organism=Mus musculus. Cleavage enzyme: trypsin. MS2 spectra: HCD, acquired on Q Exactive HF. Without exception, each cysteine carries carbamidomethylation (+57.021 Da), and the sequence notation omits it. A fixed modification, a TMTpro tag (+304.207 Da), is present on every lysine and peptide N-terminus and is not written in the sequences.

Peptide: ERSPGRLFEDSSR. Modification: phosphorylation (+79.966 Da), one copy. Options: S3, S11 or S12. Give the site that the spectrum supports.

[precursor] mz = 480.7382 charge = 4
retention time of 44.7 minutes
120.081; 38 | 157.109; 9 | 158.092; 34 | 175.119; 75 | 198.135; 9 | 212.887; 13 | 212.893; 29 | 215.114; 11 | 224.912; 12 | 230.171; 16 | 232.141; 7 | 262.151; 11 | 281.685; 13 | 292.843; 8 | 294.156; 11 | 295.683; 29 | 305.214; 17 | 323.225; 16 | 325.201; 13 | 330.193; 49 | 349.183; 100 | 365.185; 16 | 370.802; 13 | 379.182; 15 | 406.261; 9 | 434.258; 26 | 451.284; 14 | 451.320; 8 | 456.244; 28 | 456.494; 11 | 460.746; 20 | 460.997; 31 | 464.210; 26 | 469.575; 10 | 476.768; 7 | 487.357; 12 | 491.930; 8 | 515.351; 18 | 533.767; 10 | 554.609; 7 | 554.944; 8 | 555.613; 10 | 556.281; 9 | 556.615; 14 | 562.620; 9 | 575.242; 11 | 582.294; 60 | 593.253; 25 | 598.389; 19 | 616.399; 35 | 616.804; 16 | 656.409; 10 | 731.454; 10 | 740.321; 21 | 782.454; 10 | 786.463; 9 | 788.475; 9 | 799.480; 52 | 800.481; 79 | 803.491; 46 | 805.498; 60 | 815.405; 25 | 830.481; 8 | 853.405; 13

The site that agrees with y3 at 349.183, y4 at 464.210 and y10^2 at 582.294 is S3 and not S11. Ion(s) y3 at 349.183, y4 at 464.210 and y10^2 at 582.294: match for S3, no match for S12. The modification resides on S3; written in full, ERS(+79.97)PGRLFEDSSR.

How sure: very strong
Marked peaks: y1 175.119 | y2 262.151 | y3 349.183 | y4 464.210 | y5 593.253 | y6 740.321 | y7 853.405 | y9^2 533.767 | y10^2 582.294 | b1 434.258 | b2^2 295.683 | b3^2 379.182 | y1-18 157.109 | y1-17 158.092 | y5-18 575.242 | y11-98^2 616.804 | b3-98^2 330.193 | a1 406.261 | parent-98^4 456.244 | immonium F 120.081 | cleaved tag 305.214 | parent-98^4 M+1 456.494